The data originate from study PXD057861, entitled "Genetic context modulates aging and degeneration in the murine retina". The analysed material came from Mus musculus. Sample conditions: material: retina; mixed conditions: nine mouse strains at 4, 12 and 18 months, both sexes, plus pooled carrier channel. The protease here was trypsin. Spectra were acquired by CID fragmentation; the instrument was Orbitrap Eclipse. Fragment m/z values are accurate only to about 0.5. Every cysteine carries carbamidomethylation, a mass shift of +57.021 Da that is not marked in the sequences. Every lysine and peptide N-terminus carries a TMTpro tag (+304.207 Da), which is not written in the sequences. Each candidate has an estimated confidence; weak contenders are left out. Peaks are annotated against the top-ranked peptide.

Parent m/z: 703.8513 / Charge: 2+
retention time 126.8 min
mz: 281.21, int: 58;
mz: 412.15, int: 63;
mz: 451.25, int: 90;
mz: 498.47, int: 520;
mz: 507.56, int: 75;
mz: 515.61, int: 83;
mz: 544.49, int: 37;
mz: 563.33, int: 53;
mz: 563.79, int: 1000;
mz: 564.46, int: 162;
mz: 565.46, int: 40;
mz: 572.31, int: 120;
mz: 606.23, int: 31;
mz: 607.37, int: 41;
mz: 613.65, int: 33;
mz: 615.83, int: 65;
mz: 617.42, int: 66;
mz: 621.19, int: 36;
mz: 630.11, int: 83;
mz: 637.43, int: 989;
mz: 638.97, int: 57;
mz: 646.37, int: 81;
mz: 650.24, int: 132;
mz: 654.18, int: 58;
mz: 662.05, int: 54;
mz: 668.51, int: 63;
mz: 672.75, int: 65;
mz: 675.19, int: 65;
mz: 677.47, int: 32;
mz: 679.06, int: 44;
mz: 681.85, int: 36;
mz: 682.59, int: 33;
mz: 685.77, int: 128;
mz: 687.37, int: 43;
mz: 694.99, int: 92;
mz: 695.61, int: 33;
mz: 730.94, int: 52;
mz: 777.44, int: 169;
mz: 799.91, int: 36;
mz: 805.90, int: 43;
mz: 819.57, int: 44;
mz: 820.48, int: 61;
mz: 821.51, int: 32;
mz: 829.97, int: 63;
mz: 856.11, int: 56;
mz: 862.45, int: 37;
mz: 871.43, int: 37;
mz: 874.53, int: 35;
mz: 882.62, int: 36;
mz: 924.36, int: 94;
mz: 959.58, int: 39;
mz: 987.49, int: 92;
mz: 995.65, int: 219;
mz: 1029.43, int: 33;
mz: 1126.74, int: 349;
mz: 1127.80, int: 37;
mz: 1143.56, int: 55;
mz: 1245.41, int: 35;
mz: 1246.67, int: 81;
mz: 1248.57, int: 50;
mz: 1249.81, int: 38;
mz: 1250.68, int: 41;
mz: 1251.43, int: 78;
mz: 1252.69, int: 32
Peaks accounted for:
* 281.21 = y2 +FD
* 412.15 = y3 +M
* 630.11 = y5 +FA
* 564.46 = b3 +ATS
* 777.44 = b5 +NV
* 924.36 = b6 +F
* 995.65 = b7 +A
* 1126.74 = b8 +M
* 650.24 = a4
* 694.99 = precursor-H2O++
* 565.46 = b3 iso1
* 1127.80 = b8 iso1
Hits:
1. ATSNVFAMFD (75%)
2. another sequence or form (25%)
Neutral mass: 1405.688 Da